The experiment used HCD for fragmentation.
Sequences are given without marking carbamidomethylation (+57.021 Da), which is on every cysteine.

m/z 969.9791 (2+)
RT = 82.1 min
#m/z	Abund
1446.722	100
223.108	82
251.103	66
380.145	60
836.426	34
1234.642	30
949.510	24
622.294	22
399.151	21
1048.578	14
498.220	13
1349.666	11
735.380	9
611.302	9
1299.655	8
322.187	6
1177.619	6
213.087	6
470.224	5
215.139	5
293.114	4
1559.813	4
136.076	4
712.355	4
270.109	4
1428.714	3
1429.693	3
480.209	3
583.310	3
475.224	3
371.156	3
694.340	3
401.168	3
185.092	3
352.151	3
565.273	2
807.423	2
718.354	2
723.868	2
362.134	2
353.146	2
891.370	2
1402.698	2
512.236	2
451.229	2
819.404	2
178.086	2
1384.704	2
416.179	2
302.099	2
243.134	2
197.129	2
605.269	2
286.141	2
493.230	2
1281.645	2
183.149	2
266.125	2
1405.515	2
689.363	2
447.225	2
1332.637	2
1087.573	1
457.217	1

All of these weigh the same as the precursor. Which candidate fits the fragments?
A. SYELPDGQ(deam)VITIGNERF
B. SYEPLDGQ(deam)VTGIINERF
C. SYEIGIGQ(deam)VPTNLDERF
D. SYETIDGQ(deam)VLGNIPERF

The answer is SYELPDGQ(deam)VITIGNERF, option A.

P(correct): 99%
Fragment annotation:
ion	m/z
y13	1446.722
a2	223.108
b2	251.103
b3	380.145
y7	836.426
y11	1234.642
y8	949.510
y5	622.294
PDGQ(deam) internal	399.151
y9	1048.578
PDGQ(deam)V internal	498.220
y12	1349.666
y6	735.380
PDGQ(deam)VI internal	611.302
b12-H2O	1299.655
y2	322.187
y10	1177.619
PD internal	213.087
IT internal	215.139
YE internal	293.114
y14	1559.813
imm(Y)	136.076
PDG internal	270.109
y13-H2O	1428.714
y13-NH3	1429.693
DGQ(deam)V internal	401.168
PD-CO internal	185.092
a3	352.151
y4	565.273
y6-NH3	718.354
y13(2+)	723.868
b3-H2O	362.134
b8	891.370
y3	451.229
y7-NH3	819.404
DGQ(deam) internal	302.099
EL internal	243.134
IT-H2O internal	197.129
y5-NH3	605.269
GQ(deam)V internal	286.141
b4	493.230
y12-NH3	1332.637
GNER internal	457.217